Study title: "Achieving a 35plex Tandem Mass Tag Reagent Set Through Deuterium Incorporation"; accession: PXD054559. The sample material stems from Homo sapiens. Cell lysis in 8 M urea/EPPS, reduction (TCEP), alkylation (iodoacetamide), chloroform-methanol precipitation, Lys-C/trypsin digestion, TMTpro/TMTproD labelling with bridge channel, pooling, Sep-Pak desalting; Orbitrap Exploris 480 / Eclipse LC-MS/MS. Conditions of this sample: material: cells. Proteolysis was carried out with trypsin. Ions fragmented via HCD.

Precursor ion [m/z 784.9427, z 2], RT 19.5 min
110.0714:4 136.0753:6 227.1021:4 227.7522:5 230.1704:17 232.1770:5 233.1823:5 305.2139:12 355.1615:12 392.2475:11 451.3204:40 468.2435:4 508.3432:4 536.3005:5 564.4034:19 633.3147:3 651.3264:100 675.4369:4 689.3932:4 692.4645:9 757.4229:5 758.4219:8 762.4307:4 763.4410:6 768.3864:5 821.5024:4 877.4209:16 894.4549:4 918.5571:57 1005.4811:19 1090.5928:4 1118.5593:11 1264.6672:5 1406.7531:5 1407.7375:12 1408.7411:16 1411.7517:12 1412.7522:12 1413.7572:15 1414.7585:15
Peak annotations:
- 227.1021: internal-PE
- 305.2139: tag ion
- 355.1615: internal-PEQ
- 392.2475: b1+
- 451.3204: y1+
- 468.2435: internal-PEQI
- 536.3005: b3+
- 564.4034: y2+
- 633.3147: b4-H2O+
- 651.3264: b4+
- 675.4369: y3-NH3+
- 692.4645: y3+
- 821.5024: y4+
- 877.4209: b6+
- 918.5571: y5+
- 1005.4811: b7+
- 1090.5928: y7+
- 1118.5593: b8+
Interpretation: (+304.21)-SSGDPEQIK(+304.21) (firm, 99%)
Chemical formula: C55[13C]14H115N13[15N]4O23 | Calculated mass: 1567.8703 Da | Precursor mass error: +0.4 ppm | Explained intensity: 66% | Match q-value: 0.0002 | Species: Homo sapiens | Precursor neutral mass: 1567.871 Da | Residues whose order the peaks leave open: none